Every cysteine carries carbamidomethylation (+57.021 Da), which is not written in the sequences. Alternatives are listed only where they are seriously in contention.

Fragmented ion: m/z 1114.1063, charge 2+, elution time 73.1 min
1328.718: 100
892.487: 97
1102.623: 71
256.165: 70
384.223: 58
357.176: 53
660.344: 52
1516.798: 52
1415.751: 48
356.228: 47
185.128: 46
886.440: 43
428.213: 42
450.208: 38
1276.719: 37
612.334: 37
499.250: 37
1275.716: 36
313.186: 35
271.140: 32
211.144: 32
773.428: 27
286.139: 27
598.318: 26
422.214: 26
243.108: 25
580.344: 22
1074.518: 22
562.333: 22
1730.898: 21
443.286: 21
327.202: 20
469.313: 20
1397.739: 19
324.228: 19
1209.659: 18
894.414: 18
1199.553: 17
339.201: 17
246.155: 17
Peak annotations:
| m/z | ion |
|---|---|
| 1328.718 | y12 |
| 892.487 | y8 |
| 1102.623 | y10 |
| 256.165 | b3 |
| 384.223 | b5 |
| 357.176 | int AGLD |
| 660.344 | int PLPTNH |
| 1516.798 | y14 |
| 1415.751 | y13 |
| 356.228 | a5 |
| 185.128 | b2 |
| 450.208 | int PTNH |
| 612.334 | b7 |
| 313.186 | int AAGL |
| 271.140 | int AAAG |
| 211.144 | int PL |
| 286.139 | int GLD |
| 580.344 | y5 |
| 562.333 | y5-H2O |
| 1730.898 | y16 |
| 443.286 | y4 |
| 327.202 | b4 |
| 1397.739 | y13-H2O |
| 324.228 | int PLL |
Rank 1: IAAAGLDVTSPEPLPTNHPLLT - 0.99
Modifications: none | Elemental formula: C100H163N25O32 | Calculated mass: 2226.1896 Da | Bonds covered: 13 of 21 | Taxon: Homo sapiens | Neutral mass: 2226.198 Da | Residues the ladder does not order: I1-A2, P11-E12, P13-L14, P15-N17, P19-T22

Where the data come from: Sampled organism(s): Homo sapiens. Sample details: clinical group: histologically normal; time: adult; material: gallbladder; extract: basic reversed-phase peptide fractionation; method: basic reversed-phase fractionation, LTQ Orbitrap Elite; fraction: 17. Fragmentation used: HCD.